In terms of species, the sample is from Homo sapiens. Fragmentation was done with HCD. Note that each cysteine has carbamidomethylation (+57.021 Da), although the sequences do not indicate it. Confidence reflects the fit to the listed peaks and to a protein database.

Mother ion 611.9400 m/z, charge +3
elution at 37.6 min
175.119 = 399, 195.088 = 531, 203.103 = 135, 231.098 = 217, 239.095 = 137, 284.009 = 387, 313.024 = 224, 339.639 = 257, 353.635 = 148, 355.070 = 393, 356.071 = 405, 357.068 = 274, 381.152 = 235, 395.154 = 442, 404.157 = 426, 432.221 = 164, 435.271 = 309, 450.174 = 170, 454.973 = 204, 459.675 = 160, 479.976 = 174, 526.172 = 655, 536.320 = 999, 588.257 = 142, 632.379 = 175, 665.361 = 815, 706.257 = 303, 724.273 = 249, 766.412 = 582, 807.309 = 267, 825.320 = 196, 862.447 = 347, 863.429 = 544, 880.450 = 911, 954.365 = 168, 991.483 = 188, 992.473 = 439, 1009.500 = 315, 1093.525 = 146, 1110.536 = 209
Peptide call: [Acetyl]-HGECPTTENTETFIR (prob. 0.99)
Mods: acetylation on the N-terminus
Precursor error: -1.0 ppm
Intensity explained: 68%
Cleavages seen: 9 of 14
Organism: Homo sapiens
Order not shown by the fragments: H1-C4, P5-T6, F13-I14
Annotation:
175.119 = 399 "y1", 195.088 = 531 "?", 203.103 = 135 "int. TT", 231.098 = 217 "int. TE", 239.095 = 137 "?", 284.009 = 387 "?", 313.024 = 224 "?", 339.639 = 257 "?", 353.635 = 148 "b6-H2O^2+", 355.070 = 393 "?", 356.071 = 405 "?", 357.068 = 274 "?", 381.152 = 235 "?", 395.154 = 442 "?", 404.157 = 426 "b7-H2O^2+", 432.221 = 164 "y7-NH3^2+", 435.271 = 309 "y3", 450.174 = 170 "?", 454.973 = 204 "?", 459.675 = 160 "?", 479.976 = 174 "?", 526.172 = 655 "b4", 536.320 = 999 "y4", 588.257 = 142 "?", 632.379 = 175 "?", 665.361 = 815 "y5", 706.257 = 303 "b6-H2O", 724.273 = 249 "b6", 766.412 = 582 "y6", 807.309 = 267 "b7-H2O", 825.320 = 196 "b7", 862.447 = 347 "y7-H2O", 863.429 = 544 "y7-NH3", 880.450 = 911 "y7", 954.365 = 168 "b8", 991.483 = 188 "y8-H2O", 992.473 = 439 "y8-NH3", 1009.500 = 315 "y8", 1093.525 = 146 "y9-NH3", 1110.536 = 209 "y9"